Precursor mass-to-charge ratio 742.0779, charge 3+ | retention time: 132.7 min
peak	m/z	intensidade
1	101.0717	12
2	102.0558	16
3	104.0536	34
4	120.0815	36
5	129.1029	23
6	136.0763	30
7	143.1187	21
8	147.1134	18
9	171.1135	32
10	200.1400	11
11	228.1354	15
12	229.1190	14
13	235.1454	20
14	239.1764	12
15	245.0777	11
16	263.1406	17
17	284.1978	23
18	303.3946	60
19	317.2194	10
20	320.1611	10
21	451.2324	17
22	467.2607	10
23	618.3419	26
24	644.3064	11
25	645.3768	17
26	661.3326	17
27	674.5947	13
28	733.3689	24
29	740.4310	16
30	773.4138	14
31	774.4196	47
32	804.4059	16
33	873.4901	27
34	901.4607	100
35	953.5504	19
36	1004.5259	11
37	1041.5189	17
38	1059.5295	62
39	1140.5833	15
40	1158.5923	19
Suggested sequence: VALAGASGLVGGIVGTPADMVNVR, high
PTMs: none
Chemical formula: C96H166N28O30S
Monoisotopic mass: 2223.2045 Da
Share of listed intensity explained: 49%
Bond coverage: 10 of 23
From protein: BcDNA.GH02431 (Dic1, Q9Y166)
Organism: Drosophila melanogaster
Identified fragments: 901.4607 is y8+, 1059.5295 is y10+, 104.0536 is imm. M, 171.1135 is b2+, 618.3419 is y5+, 733.3689 is y6+, 284.1978 is b3+, 143.1187 is a2+, 953.5504 is b12+, 1158.5923 is y11+, 1041.5189 is y10-H2O+, 451.2324 is y8++, 740.4310 is b9+, 804.4059 is y7+, 228.1354 is int(GGI), 1140.5833 is y11-H2O+

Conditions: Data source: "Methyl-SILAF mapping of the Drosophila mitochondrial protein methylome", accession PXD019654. Sampled organism(s): Drosophila melanogaster. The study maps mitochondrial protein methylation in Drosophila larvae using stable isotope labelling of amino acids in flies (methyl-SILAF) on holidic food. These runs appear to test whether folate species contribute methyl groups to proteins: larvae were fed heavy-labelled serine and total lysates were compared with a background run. The digesting enzyme was trypsin. Fragmentation was done with HCD.